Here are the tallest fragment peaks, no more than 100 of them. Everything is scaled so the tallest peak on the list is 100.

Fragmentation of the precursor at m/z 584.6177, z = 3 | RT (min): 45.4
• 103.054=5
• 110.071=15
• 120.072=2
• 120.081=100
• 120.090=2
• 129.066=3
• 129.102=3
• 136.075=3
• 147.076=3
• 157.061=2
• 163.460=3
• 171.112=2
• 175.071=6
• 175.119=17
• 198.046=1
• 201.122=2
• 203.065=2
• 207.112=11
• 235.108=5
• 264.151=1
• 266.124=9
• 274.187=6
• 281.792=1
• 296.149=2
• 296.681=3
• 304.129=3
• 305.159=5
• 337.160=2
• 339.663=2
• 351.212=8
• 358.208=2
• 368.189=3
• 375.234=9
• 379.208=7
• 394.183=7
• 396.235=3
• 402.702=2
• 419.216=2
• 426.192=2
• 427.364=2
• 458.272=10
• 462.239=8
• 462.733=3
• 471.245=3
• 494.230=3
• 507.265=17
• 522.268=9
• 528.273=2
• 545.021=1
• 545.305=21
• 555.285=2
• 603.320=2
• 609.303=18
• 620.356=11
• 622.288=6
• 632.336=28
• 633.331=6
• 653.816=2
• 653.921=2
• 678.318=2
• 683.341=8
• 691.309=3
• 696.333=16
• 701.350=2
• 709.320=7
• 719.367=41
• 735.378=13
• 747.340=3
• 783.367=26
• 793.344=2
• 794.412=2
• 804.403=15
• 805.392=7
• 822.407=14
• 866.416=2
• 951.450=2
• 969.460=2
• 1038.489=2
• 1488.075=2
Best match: LGAHQLDSFSSSM[+15.9949]TVR [confident, 99%]
Precursor error: +0.2 ppm
Share of listed intensity explained: 82%
Order not shown by the fragments: L1-G2, A3-H4
Ion assignments: 175.119 is y1 +R, 274.187 is y2 +V, 375.234 is y3 +T, 522.268 is y4 +M[+15.9949], 609.303 is y5 +S, 305.159 is y5++, 696.333 is y6 +S, 783.367 is y7 +S, 171.112 is b2 +LG, 379.208 is b4 +AH, 507.265 is b5 +Q, 620.356 is b6 +L, 735.378 is b7 +D, 368.189 is b7++, 822.407 is b8 +S, 358.208 is y3-NH3, 458.272 is y4-CH4SO, 545.305 is y5-CH4SO, 296.149 is y5-H2O++, 632.336 is y6-CH4SO, 678.318 is y6-H2O, 339.663 is y6-H2O++, 719.367 is y7-CH4SO, 747.340 is y13-NH3++, 603.320 is b6-NH3, 804.403 is b8-H2O, 805.392 is b8-NH3, 402.702 is b8-H2O++, 1038.489 is b10-H2O, 351.212 is a4, 794.412 is a8, 129.066 is int. GA, 147.076 is int. SS-CO, 157.061 is int. SS-H2O, 175.071 is int. SS, 201.122 is int. TV, 203.065 is int. DS, 207.112 is int. SF-CO, 235.108 is int. SF, 266.124 is int. HQ, 337.160 is int. AHQ, 394.183 is int. GAHQ, 110.071 is imm. H, 120.081 is imm. F

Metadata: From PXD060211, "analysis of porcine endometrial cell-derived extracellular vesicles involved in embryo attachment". The sample was taken from Sus scrofa domesticus. EVs isolated from serum-free conditioned medium of primary endometrial cells; proteins separated by 12.5% SDS-PAGE, in-gel trypsin digestion; nano-RP C18 LC (100 min gradient) on Q Exactive Plus, DDA; emPAI quantification. Experimental condition: strain: primary endometrial cells; material: extracellular vesicles from cell culture medium; medium: DMEM without fetal bovine serum. The protease used was trypsin.